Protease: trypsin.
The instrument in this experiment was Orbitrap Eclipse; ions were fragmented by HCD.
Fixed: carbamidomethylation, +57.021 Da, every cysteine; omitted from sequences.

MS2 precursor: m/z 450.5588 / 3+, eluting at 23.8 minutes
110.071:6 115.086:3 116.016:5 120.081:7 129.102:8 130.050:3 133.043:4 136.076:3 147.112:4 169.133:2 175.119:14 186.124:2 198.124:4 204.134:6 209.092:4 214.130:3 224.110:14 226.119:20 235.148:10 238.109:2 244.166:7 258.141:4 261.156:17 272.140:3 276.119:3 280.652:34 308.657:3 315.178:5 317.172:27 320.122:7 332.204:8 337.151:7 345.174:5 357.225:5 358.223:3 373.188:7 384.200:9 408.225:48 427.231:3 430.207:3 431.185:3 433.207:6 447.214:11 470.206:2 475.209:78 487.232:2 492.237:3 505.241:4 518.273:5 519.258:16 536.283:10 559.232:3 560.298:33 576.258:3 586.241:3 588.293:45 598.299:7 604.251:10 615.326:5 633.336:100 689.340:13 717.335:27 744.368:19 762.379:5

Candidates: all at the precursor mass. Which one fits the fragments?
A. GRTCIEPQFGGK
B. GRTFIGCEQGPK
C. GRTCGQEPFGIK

Choose A, GRTCIEPQFGGK. Matched b and y ions stand at 14 for A, 4 for B and 5 for C.

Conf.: secure
Ion assignments: 633.336 y6 | 475.209 b4 | 408.225 y4 | 588.293 b5 | 560.298 a5 | 717.335 b6 | 317.172 y6^2 | 226.119 int PQ | 744.368 y7-H2O | 261.156 y3 | 519.258 y5-NH3 | 689.340 a6 | 447.214 a4 | 536.283 y5 | 129.102 y1-H2O | 373.188 int PQF | 120.081 imm(F) | 204.134 y2 | 315.178 b3 | 762.379 y7 | 198.124 int PQ-CO | 147.112 y1 | 133.043 imm(C(cam)) | 308.657 y6-NH3^2 | 430.207 int PQFG | 214.130 b2 | 487.232 int PQFGG | 238.109 b4^2 | 186.124 y2-H2O